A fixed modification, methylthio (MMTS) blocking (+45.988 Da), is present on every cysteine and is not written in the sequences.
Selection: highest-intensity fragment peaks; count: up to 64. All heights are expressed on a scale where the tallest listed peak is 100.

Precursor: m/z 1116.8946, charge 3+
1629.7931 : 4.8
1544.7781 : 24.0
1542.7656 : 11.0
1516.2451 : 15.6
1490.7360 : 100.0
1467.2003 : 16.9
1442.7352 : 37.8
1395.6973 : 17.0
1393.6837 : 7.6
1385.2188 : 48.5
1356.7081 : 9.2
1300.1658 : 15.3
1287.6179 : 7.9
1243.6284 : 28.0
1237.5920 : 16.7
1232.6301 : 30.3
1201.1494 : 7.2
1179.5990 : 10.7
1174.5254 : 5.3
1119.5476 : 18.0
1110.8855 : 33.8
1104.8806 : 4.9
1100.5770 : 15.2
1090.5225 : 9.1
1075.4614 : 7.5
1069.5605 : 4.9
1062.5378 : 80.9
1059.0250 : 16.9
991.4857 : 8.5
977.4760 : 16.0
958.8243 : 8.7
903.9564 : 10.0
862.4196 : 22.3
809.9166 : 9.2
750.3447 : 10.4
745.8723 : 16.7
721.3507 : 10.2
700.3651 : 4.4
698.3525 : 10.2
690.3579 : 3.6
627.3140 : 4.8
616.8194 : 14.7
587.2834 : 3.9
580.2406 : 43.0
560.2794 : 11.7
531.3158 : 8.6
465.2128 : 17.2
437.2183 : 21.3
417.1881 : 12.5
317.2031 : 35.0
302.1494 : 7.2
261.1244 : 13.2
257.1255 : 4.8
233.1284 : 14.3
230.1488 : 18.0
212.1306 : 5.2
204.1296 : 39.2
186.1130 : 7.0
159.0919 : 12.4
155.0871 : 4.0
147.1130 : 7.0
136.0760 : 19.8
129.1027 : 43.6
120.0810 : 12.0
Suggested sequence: YPGFN[Deamidated]GLIQQIYFSTKPGVFLDSEDDVIGK (0.70) / PYGFN[Deamidated]GLIQQIYFSTKPGVFLDSEDDVIGK (0.30)
The peaks leave doubt about the order of one residue pair.
Fragment assignments, assuming the first: 147.1130: y1, 531.3158: y5, 862.4196: y8, 1090.5225: y10, 1237.5920: y11, 1393.6837: y13, 1490.7360: y14, 745.8723: y14++, 809.9166: y15++, 903.9564: y17++, 1059.0250: y19++, 1179.5990: y21++, 1243.6284: y22++, 1300.1658: y23++, 1356.7081: y24++, 1385.2188: y25++, 1442.7352: y26++, 1544.7781: y28++, 1062.5378: y29+++, 261.1244: b2, 465.2128: b4, 580.2406: b5, 750.3447: b7, 991.4857: b9, 1119.5476: b10, 1232.6301: b11, 1395.6973: b12, 1542.7656: b13, 1629.7931: b14, 1467.2003: b26++, 129.1027: y1-H2O, 233.1284: a2, 437.2183: a4, 1110.8855: precursor-H2O+++, 230.1488: internal TK, 257.1255: internal QQ, 302.1494: internal PGF, 587.2834: internal PGFN[Deamidated]GL, 120.0810: imm F, 136.0760: imm Y

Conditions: Enzyme used for proteolysis: trypsin. Which instrument? LTQ Orbitrap Elite.